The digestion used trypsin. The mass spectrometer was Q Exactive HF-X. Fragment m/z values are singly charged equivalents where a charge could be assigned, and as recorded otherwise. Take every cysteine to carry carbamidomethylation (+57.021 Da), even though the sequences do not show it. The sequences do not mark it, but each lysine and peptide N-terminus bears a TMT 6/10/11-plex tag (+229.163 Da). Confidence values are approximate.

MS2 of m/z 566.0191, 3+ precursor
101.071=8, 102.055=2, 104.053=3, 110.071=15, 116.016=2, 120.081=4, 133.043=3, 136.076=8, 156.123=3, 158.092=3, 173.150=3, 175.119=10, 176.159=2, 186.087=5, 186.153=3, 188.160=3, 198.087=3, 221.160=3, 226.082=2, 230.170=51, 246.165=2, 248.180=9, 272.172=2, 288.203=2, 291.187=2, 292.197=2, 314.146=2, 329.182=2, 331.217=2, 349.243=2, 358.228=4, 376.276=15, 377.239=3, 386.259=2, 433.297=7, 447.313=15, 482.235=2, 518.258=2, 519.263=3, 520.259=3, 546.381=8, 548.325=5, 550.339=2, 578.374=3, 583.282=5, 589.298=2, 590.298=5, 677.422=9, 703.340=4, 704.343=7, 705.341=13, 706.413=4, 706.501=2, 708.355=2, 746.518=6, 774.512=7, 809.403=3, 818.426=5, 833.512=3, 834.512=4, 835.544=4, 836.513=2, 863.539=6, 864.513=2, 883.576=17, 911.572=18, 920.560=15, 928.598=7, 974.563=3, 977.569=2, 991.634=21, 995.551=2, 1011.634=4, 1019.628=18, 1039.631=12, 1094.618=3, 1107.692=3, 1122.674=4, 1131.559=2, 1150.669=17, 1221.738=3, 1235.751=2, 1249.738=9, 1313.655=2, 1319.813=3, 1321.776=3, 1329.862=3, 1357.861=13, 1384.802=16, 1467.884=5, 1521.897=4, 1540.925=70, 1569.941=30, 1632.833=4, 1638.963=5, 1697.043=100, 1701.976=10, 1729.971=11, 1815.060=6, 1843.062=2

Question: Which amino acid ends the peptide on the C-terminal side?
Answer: Lysine (K)

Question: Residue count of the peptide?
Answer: A total of 9 residues.

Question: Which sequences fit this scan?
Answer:
#1 FKEGVMVAK | 99%

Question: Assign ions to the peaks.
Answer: 376.28 = y(1), 447.31 = y(2), 546.38 = y(3), 677.42 = y(4), 833.51 = y(6), 1319.81 = y(8), 377.24 = b(1), 863.54 = b(3), 920.56 = b(4), 1019.63 = b(5), 1150.67 = b(6), 1249.74 = b(7), 349.24 = a(1), 706.50 = a(2), 835.54 = a(3), 991.63 = a(5), 1122.67 = a(6), 1221.74 = a(7), 102.06 = imm. E, 104.05 = imm. M, 120.08 = imm. F, 230.17 = cleaved tag

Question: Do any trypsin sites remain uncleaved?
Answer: It contains 1, located after K2.

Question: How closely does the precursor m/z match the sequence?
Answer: The mass error is -0.4 ppm, as the calculated m/z is 566.0193.